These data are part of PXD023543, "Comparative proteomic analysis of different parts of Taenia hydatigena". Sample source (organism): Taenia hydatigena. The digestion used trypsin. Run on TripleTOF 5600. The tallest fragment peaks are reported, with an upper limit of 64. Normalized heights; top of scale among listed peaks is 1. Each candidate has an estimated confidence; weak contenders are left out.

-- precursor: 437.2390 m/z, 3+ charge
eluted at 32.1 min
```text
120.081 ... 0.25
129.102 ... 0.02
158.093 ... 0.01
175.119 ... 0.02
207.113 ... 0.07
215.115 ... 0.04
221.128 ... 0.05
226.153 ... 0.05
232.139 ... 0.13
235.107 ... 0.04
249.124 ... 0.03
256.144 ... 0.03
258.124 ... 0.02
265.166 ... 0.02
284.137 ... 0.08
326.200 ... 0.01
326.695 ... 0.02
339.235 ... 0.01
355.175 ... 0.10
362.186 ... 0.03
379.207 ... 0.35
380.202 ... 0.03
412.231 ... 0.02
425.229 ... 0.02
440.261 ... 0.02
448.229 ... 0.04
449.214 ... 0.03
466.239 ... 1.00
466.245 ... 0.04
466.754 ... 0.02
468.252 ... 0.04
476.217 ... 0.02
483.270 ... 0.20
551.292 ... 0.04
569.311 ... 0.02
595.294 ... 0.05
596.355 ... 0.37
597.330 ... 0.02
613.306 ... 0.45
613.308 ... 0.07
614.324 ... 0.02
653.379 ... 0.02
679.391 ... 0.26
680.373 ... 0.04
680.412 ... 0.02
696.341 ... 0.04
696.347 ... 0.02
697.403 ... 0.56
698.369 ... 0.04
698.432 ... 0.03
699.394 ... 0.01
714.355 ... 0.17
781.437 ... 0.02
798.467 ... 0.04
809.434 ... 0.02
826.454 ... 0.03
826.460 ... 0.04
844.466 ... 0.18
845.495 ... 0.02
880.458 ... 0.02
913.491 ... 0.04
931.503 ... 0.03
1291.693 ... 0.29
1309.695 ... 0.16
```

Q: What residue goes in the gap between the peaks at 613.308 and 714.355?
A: A gap of 101.047 fits threonine (T), residue mass 101.048.

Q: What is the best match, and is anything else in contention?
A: KPWALTFSFGR
Est. probability: 99%

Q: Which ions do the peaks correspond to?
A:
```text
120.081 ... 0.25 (immonium F)
129.102 ... 0.02 (?)
158.093 ... 0.01 (y1-NH3+)
175.119 ... 0.02 (y1+)
207.113 ... 0.07 (int FS-CO)
215.115 ... 0.04 (y2-NH3+)
221.128 ... 0.05 (int TF-CO)
226.153 ... 0.05 (b2+)
232.139 ... 0.13 (y2+)
235.107 ... 0.04 (int FS)
249.124 ... 0.03 (int TF)
256.144 ... 0.03 (int PW-CO)
258.124 ... 0.02 (int WA)
265.166 ... 0.02 (?)
284.137 ... 0.08 (int PW)
326.200 ... 0.01 (?)
326.695 ... 0.02 (?)
339.235 ... 0.01 (?)
355.175 ... 0.10 (int PWA)
362.186 ... 0.03 (y3-NH3+)
379.207 ... 0.35 (y3+)
380.202 ... 0.03 (?)
412.231 ... 0.02 (b3+)
425.229 ... 0.02 (?)
440.261 ... 0.02 (?)
448.229 ... 0.04 (y4-H2O+)
449.214 ... 0.03 (y4-NH3+)
466.239 ... 1.00 (y4+)
466.245 ... 0.04 (b4-NH3+)
466.754 ... 0.02 (?)
468.252 ... 0.04 (?)
476.217 ... 0.02 (?)
483.270 ... 0.20 (b4+)
551.292 ... 0.04 (?)
569.311 ... 0.02 (?)
595.294 ... 0.05 (y5-H2O+)
596.355 ... 0.37 (b5+)
597.330 ... 0.02 (?)
613.306 ... 0.45 (?)
613.308 ... 0.07 (y5+)
614.324 ... 0.02 (?)
653.379 ... 0.02 (?)
679.391 ... 0.26 (b6-H2O+)
680.373 ... 0.04 (b6-NH3+)
680.412 ... 0.02 (?)
696.341 ... 0.04 (?)
696.347 ... 0.02 (y6-H2O+)
697.403 ... 0.56 (b6+)
698.369 ... 0.04 (?)
698.432 ... 0.03 (?)
699.394 ... 0.01 (?)
714.355 ... 0.17 (y6+)
781.437 ... 0.02 (?)
798.467 ... 0.04 (?)
809.434 ... 0.02 (y7-H2O+)
826.454 ... 0.03 (?)
826.460 ... 0.04 (b7-H2O+)
844.466 ... 0.18 (b7+)
845.495 ... 0.02 (?)
880.458 ... 0.02 (y8-H2O+)
913.491 ... 0.04 (b8-H2O+)
931.503 ... 0.03 (b8+)
1291.693 ... 0.29 (?)
1309.695 ... 0.16 (parent+)
```

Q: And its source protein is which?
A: Fructose-bisphosphate aldolase (TcWFU_000343, A0ABR4QNV4, Taenia crassiceps), residues 294 to 304; number of other genes with the same peptide: 2.

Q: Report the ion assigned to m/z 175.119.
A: Ion y1+ is the peak at m/z 175.119: the last residue (R), charge 1+.

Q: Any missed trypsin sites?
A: None present.

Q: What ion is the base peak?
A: The identity of the m/z 466.239 peak is y4+: the last 4 residues (SFGR), charge 1+.